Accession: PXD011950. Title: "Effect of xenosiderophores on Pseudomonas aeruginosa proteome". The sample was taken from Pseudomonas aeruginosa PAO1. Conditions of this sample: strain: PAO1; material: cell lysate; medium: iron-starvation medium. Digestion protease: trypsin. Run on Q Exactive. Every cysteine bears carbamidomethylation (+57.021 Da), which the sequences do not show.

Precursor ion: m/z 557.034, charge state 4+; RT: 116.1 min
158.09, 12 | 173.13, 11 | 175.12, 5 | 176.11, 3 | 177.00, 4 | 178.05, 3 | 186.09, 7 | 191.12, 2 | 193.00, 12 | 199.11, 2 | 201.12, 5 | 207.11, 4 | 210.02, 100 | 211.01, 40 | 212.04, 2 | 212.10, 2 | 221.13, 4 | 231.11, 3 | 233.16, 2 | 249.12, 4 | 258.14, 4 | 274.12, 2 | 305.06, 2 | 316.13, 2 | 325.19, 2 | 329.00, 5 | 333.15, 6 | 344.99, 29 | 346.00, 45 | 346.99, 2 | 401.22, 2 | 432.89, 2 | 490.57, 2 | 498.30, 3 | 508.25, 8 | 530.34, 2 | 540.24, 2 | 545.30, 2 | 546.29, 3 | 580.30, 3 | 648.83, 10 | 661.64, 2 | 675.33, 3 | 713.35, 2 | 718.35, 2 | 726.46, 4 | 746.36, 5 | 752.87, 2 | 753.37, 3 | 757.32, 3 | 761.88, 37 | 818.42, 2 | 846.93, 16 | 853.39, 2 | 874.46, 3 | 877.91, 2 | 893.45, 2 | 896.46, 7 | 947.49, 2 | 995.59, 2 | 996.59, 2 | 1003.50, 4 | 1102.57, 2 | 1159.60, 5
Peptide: NAFTVGLPEHGVEKAEELER (confidence 99%)
Mods: none
Elemental formula: C97H153N27O33
Matched intensity: 32%
Bonds covered: 16 of 19
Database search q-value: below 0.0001
From protein: Probable pyridoxal-dependent aminotransferase (PA5313, Q9HTP1)
Residues: 188-207
Measured neutral mass: 2224.107 Da
Marked peaks:
158.09, 12 [a(2)] | 173.13, 11 [?] | 175.12, 5 [y(1)] | 176.11, 3 [?] | 177.00, 4 [?] | 178.05, 3 [?] | 186.09, 7 [b(2)] | 191.12, 2 [?] | 193.00, 12 [?] | 199.11, 2 [?] | 201.12, 5 [?] | 207.11, 4 [?] | 210.02, 100 [?] | 211.01, 40 [?] | 212.04, 2 [?] | 212.10, 2 [?] | 221.13, 4 [?] | 231.11, 3 [?] | 233.16, 2 [?] | 249.12, 4 [?] | 258.14, 4 [int TVG] | 274.12, 2 [?] | 305.06, 2 [?] | 316.13, 2 [b(3)-NH3] | 325.19, 2 [?] | 329.00, 5 [?] | 333.15, 6 [b(3)] | 344.99, 29 [?] | 346.00, 45 [?] | 346.99, 2 [?] | 401.22, 2 [?] | 432.89, 2 [y(11) 3+] | 490.57, 2 [?] | 498.30, 3 [?] | 508.25, 8 [y(13) 3+] | 530.34, 2 [?] | 540.24, 2 [?] | 545.30, 2 [?] | 546.29, 3 [y(4)] | 580.30, 3 [y(10) 2+] | 648.83, 10 [y(11) 2+] | 661.64, 2 [?] | 675.33, 3 [y(5)] | 713.35, 2 [y(12) 2+] | 718.35, 2 [?] | 726.46, 4 [?] | 746.36, 5 [y(6)] | 752.87, 2 [y(13)-H2O 2+] | 753.37, 3 [y(13)-H2O 2+ isotope] | 757.32, 3 [?] | 761.88, 37 [y(13) 2+] | 818.42, 2 [y(14) 2+] | 846.93, 16 [y(15) 2+] | 853.39, 2 [?] | 874.46, 3 [y(7)] | 877.91, 2 [?] | 893.45, 2 [?] | 896.46, 7 [y(16) 2+] | 947.49, 2 [?] | 995.59, 2 [?] | 996.59, 2 [?] | 1003.50, 4 [y(8)] | 1102.57, 2 [y(9)] | 1159.60, 5 [y(10)]